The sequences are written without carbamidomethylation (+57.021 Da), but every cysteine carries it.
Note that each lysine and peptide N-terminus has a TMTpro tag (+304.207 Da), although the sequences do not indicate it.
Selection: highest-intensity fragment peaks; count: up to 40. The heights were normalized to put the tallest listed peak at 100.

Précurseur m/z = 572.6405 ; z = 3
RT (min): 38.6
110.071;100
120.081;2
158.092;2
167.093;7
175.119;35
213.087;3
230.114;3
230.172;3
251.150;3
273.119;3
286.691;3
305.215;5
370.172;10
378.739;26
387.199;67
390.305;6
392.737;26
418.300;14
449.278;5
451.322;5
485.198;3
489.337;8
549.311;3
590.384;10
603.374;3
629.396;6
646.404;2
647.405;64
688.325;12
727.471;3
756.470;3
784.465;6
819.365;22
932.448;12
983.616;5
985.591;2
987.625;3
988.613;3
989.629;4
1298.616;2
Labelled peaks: 175.119: y1 | 387.199: y3 | 688.325: y6 | 819.365: y7 | 932.448: y8 | 1298.616: y12 | 418.300: b1 | 489.337: b2 | 590.384: b3 | 647.405: b4 | 784.465: b5 | 392.737: b5^2+ | 449.278: b6^2+ | 158.092: y1-17 | 273.119: y2-17 | 370.172: y3-17 | 485.198: y4-17 | 629.396: b4-18 | 549.311: b8-18^2+ | 390.305: a1 | 756.470: a5 | 213.087: internal DP | 230.114: internal ATG | 251.150: internal HL | 110.071: H immonium | 305.215: intact tag
Proposed sequence: IATGHLMSVDPDR - very high
Modified residues: only the fixed ones; Chemical formula: C67[13C]7H123N19[15N]2O23S; Theoretical neutral mass: 1714.8997 Da; Precursor mass error: -0.0 ppm; Protein match: Pre-rRNA-processing protein TSR1 homolog (TSR1, Q2NL82); Protein positions: 679-691; Species: Homo sapiens; Residues the ladder does not order: S8-D10, P11-D12

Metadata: Taxon: Homo sapiens. Conditions of this sample: material: cells. Cleaved with trypsin. Fragment ions were generated by HCD.